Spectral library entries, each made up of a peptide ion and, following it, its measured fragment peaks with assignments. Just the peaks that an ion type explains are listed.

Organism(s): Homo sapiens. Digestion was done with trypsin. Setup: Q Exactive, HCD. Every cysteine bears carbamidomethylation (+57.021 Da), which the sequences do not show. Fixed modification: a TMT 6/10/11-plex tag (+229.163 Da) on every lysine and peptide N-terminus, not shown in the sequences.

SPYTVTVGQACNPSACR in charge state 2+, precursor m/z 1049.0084
158.092 = 5 (y1-NH3)
175.119 = 18 (y1)
201.124 = 5 (int. TV)
230.170 = 100 (intact tag)
232.075 = 5 (int. AC)
233.129 = 17 (int. PY-CO)
261.124 = 17 (int. PY)
275.081 = 5 (int. CN)
289.208 = 40 (a1)
317.203 = 64 (b1)
318.123 = 14 (y2-NH3)
335.150 = 5 (y2)
344.161 = 12 (int. PYT-H2O)
362.172 = 18 (int. PYT)
389.161 = 9 (y3-NH3)
406.187 = 5 (y3)
461.241 = 6 (int. PYTV)
549.325 = 14 (a3)
573.246 = 23 (y5-NH3)
577.321 = 17 (b3)
590.273 = 28 (y5)
650.374 = 11 (a4)
660.359 = 7 (b4-H2O)
678.369 = 26 (b4)
687.289 = 11 (y6-NH3)
704.316 = 7 (y6)
749.441 = 6 (a5)
777.438 = 18 (b5)
860.474 = 6 (b6-H2O)
878.485 = 13 (b6)
935.385 = 8 (y8)
1040.504 = 5 (prec-NH3^2)
1120.465 = 24 (y10)
1162.631 = 5 (b9)
1219.532 = 8 (y11)
1320.580 = 17 (y12)
1321.583 = 26 (y12 M+1)
1419.654 = 5 (y13)
1520.695 = 5 (y14)
Confidence in the match: 0.99

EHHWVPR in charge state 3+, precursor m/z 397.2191
110.071 = 100 (imm. H)
112.087 = 4 (imm. R-NH3)
158.093 = 11 (y1-NH3)
159.092 = 22 (imm. W)
175.119 = 43 (y1)
230.170 = 37 (intact tag)
255.145 = 30 (y2-NH3)
258.160 = 8 (int. WV-CO)
272.172 = 28 (y2)
286.155 = 3 (int. WV)
296.151 = 6 (int. HW-CO)
317.169 = 3 (b3^2)
324.146 = 3 (int. HW)
331.218 = 26 (a1)
347.693 = 2 (y5^2)
359.213 = 55 (b1)
371.241 = 16 (y3)
468.278 = 23 (a2)
496.273 = 32 (b2)
557.320 = 32 (y4)
605.338 = 4 (a3)
633.332 = 5 (b3)
694.379 = 4 (y5)
Confidence in the match: 0.99

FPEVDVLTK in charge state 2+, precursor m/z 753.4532
120.081 = 6 (imm. F)
199.108 = 4 (int. PE-CO)
227.103 = 14 (int. PE)
230.170 = 100 (intact tag)
326.172 = 6 (int. PEV)
349.244 = 39 (a1)
376.276 = 26 (y1)
377.239 = 52 (b1)
441.199 = 23 (int. PEVD)
477.324 = 29 (y2)
540.267 = 8 (int. PEVDV)
575.339 = 3 (a3)
590.409 = 26 (y3)
603.336 = 12 (b3)
653.352 = 4 (int. PEVDVL)
674.407 = 3 (a4)
689.478 = 24 (y4)
702.406 = 4 (b4)
744.452 = 3 (prec-H2O^2)
804.504 = 15 (y5)
817.433 = 33 (b5)
903.573 = 7 (y6)
916.501 = 7 (b6)
1029.590 = 7 (b7)
1032.617 = 4 (y7)
1129.670 = 53 (y8)
1130.626 = 3 (b8)
Confidence in the match: 0.99

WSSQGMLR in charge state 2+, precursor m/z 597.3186
104.053 = 21 (imm. M)
158.093 = 17 (y1-NH3)
175.119 = 75 (y1)
230.171 = 100 (intact tag)
271.177 = 18 (y2-NH3)
388.256 = 9 (a1)
416.250 = 17 (b1)
503.283 = 12 (b2)
588.316 = 9 (prec-H2O^2)
691.356 = 11 (y6)
718.373 = 12 (b4)
775.396 = 70 (b5)
778.389 = 40 (y7)
878.441 = 21 (a6)
906.436 = 31 (b6)
Confidence in the match: 0.99